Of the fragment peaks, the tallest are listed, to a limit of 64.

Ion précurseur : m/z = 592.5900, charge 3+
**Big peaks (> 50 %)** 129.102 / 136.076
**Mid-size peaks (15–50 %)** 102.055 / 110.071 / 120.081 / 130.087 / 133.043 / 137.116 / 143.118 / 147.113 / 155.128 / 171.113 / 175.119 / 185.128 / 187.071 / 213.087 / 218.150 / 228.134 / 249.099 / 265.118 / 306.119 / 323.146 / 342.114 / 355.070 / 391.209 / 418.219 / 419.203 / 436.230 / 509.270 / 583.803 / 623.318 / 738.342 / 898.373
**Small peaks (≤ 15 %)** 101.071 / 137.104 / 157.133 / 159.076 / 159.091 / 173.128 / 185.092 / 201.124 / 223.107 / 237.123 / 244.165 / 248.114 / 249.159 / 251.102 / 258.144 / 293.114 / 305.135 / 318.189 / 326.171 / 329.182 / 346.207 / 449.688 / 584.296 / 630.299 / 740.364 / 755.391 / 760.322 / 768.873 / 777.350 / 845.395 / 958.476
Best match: QHGIPDETC[Carbamidomethyl]N[Deamidated]NYQAK
Confidence: 80%
Alternative assignments: QHGIPDETC[Carbamidomethyl]NN[Deamidated]YQAK - 5%
Same sequence; the site is what is uncertain.
Taxon: Homo sapiens; Measured neutral mass: 1774.748 Da
Interpreted peaks, taking the likeliest candidate: a1 at 101.071, imm(E) at 102.055, imm(H) at 110.071, y1-H2O at 129.102, y1-NH3 at 130.087, imm(C(cam)) at 133.043, imm(Y) at 136.076, int(GI-CO) at 143.118, y1 at 147.113, int(GI) at 171.113, int(PD-CO) at 185.092, y2-NH3 at 201.124, int(PD) at 213.087, y2 at 218.150, b2-H2O at 248.114, b2-NH3 at 249.099, b3-H2O at 305.135, b3-NH3 at 306.119, b3 at 323.146, int(IPD) at 326.171, y3-NH3 at 329.182, y3 at 346.207, b4-H2O at 418.219, b4-NH3 at 419.203, b4 at 436.230, y7^2+ at 449.688, y4 at 509.270, y5 at 623.318, b6-H2O at 630.299, y6 at 738.342, b7-NH3 at 760.322, b7 at 777.350, y7 at 898.373

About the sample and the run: Taxonomy: Homo sapiens. Sample conditions: material: formalin-fixed paraffin-embedded tumor tissue; clinical group: diffuse large B-cell lymphoma; mixed: patient tumor and super-SILAC cell line standard; extract: tryptic peptides, strong anion exchange fractionation. Ion dissociation was performed by HCD.